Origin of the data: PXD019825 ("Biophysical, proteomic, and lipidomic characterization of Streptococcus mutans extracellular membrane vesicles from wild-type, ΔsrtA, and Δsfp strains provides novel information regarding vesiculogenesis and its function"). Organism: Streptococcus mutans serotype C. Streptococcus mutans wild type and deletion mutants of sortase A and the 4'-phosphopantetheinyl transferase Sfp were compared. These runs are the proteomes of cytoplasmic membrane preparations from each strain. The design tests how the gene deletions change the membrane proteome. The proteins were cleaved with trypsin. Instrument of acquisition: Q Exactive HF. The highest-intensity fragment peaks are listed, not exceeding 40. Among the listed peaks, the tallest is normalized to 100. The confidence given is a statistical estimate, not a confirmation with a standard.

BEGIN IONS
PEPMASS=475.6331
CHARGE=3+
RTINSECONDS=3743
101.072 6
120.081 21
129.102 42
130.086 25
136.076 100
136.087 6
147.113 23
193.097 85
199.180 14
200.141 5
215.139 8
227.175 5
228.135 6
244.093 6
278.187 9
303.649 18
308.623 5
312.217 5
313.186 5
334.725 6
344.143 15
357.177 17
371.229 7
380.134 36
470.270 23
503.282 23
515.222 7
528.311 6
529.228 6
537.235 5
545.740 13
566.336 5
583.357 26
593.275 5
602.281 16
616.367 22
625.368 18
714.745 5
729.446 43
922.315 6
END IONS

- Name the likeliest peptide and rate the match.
  INKNIILLDQLK
Certainty: confident, 99%

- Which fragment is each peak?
  101.07 Imm-Q; 129.10 y1-H2O; 130.09 y1-NH3; 147.11 y1; 200.14 a2; 228.14 b2; 357.18 LDQ internal; 371.23 y3-NH3; 470.27 b4; 503.28 y4; 566.34 b5-NH3; 583.36 b5; 616.37 y5; 729.45 y6

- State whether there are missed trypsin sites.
  1, C-terminal to K3.

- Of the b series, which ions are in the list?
  b2, b4 and b5.

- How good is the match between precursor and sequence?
  With a calculated m/z of 475.6327, the error comes to +0.9 ppm.

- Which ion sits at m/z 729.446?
  The ion y6 accounts for m/z 729.446: the last 6 residues (LLDQLK), charge 1+.